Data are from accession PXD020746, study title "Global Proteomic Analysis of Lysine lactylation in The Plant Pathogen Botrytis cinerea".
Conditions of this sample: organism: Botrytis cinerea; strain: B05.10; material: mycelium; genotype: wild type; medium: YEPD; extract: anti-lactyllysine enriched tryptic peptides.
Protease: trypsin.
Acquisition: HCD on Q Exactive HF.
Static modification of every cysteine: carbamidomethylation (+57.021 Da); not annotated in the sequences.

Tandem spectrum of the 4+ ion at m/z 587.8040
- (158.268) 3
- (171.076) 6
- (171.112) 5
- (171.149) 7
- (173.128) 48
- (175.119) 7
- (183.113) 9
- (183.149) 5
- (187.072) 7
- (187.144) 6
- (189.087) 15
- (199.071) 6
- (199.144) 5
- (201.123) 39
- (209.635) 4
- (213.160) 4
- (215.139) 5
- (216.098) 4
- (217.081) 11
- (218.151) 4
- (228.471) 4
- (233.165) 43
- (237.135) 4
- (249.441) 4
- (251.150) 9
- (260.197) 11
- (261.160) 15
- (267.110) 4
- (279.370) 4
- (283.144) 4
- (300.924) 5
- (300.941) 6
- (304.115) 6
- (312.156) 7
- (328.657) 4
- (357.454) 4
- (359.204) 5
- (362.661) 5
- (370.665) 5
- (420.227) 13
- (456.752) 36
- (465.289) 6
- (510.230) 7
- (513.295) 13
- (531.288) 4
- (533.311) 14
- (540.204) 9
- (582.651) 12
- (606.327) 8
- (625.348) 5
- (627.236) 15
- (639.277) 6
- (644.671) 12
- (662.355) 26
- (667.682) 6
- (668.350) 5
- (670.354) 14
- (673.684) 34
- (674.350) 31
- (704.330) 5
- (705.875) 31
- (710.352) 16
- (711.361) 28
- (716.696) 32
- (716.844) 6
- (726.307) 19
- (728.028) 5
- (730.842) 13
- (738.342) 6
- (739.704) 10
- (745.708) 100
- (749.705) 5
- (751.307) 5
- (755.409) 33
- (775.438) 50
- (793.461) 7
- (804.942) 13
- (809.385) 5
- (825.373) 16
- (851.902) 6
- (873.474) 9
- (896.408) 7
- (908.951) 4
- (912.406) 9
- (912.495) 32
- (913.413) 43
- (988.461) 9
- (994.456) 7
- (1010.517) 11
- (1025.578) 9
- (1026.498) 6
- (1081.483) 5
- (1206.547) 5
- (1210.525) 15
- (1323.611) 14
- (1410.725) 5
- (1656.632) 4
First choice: ISESGEHVVAGAGELHLEICLK
Match confidence: 99%
Calculated monoisotopic mass: 2347.1842 Da
Mass error: +1.1 ppm
Explained intensity: 57%
Bond coverage: 17 of 21
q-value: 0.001
Observed mass: 2347.187 Da
Specificity: one end was not made by the enzyme
Order not shown by the fragments: G5-E6, G11-A12, G13-E14, L21-K22
Peak labels: int. VA = 171.112, int. VV-CO = 171.149, a_2 = 173.128, b_2-H2O = 183.113, int. GE = 187.072, int. SE-CO = 189.087, int. SE-H2O = 199.071, int. VV = 199.144, b_2 = 201.123, int. SE = 217.081, int. HV = 237.135, int. LH = 251.150, y_2 = 260.197, int. EH = 267.110, int. SES = 304.115, b_3-H2O = 312.156, b_7 2+ = 370.665, y_3 = 420.227, y_7 2+ = 456.752, y_8 2+ = 513.295, y_4 = 533.311, y_16 3+ = 582.651, y_10 2+ = 606.327, y_18 3+ = 644.671, y_5 = 662.355, y_12 2+ = 670.354, y_19 3+ = 673.684, y_13 2+ = 705.875, y_20 3+ = 716.696, y_21 3+ = 745.708, y_14 2+ = 755.409, y_6 = 775.438, y_15 2+ = 804.942, y_16 2+ = 873.474, y_7 = 912.495, y_8 = 1025.578, b_14 = 1323.611